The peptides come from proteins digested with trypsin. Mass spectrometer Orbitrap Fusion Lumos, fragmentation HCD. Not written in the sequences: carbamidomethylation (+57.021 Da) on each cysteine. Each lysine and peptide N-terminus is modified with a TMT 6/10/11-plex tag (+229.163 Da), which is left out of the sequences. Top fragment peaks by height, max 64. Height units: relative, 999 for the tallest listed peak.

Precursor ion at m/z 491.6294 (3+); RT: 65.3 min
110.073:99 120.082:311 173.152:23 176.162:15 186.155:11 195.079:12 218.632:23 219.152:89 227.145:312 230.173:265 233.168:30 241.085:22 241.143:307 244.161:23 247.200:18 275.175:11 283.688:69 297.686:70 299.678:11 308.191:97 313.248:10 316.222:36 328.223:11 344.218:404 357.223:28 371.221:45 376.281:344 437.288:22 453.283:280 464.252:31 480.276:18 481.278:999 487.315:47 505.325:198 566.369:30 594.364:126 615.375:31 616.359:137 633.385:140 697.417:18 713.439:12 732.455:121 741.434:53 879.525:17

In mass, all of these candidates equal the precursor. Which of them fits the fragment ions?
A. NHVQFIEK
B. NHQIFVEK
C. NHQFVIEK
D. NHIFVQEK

Answer: D, NHIFVQEK. Counting the matched b and y ions gives 5 for A, 5 for B, 5 for C and 12 for D.

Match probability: 99%
Peak labels:
110.07,immonium H
120.08,immonium F
230.17,tag ion
241.14,b2++
244.16,y2-H2O++
297.69,b3++
308.19,y3-H2O++
316.22,a1
344.22,b1
371.22,b4++
376.28,y1
453.28,a2
464.25,b2-NH3
481.28,b2
487.32,y2-H2O
505.33,y2
566.37,a3
594.36,b3
615.38,y3-H2O
616.36,y3-NH3
633.39,y3
713.44,a4
732.46,y4
741.43,b4
879.53,y5